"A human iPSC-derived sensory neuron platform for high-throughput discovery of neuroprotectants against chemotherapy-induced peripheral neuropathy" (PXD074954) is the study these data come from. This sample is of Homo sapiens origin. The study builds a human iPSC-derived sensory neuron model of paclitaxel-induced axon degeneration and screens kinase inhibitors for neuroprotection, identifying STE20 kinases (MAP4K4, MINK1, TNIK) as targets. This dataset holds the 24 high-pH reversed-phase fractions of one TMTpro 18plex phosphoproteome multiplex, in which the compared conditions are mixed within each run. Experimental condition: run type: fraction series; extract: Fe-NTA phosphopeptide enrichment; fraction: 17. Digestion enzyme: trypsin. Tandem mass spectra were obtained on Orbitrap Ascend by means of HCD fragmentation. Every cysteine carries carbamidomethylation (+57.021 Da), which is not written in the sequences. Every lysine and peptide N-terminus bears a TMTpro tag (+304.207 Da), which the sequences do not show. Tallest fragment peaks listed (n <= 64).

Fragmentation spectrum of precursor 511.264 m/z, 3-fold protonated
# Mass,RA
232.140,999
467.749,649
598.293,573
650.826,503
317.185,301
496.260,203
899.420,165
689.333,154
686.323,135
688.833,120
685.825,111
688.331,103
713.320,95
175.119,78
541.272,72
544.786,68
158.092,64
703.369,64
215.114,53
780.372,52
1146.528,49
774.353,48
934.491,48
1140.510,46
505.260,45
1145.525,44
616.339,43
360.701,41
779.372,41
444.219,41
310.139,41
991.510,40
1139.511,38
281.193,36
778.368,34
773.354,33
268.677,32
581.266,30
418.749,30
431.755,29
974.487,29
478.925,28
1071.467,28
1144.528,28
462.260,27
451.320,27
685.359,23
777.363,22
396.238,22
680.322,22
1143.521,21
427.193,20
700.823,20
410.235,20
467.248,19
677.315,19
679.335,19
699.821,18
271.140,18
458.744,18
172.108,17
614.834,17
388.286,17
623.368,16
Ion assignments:
- 232.140: y2
- 467.749: b6 2+
- 598.293: y6
- 650.826: b10 2+
- 317.185: b3 2+
- 496.260: b7 2+
- 899.420: y9
- 713.320: y7
- 175.119: y1
- 541.272: y5
- 544.786: b8 2+
- 158.092: y1-NH3
- 703.369: b4-NH3
- 215.114: y2-NH3
- 934.491: b6
- 505.260: parent-H2O 3+
- 616.339: b3-NH3
- 360.701: b4 2+
- 444.219: y4
- 310.139: internal PPD
- 991.510: b7
- 581.266: y6-NH3
- 974.487: b7-NH3
- 1071.467: y11
- 427.193: y4-NH3
- 410.235: b5 2+
- 679.335: b11 2+
- 271.140: y5 2+
- 458.744: b6-H2O 2+
Best hit: RGDSVDGPPDGR - 99%
Modifications: only the fixed ones; Theoretical neutral mass: 1530.7711 Da; Share of listed intensity explained: 74%; Backbone bonds with an ion: 9 of 11; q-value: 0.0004; Measured neutral mass: 1530.770 Da; Order not shown by the fragments: G2-D3, P9-D10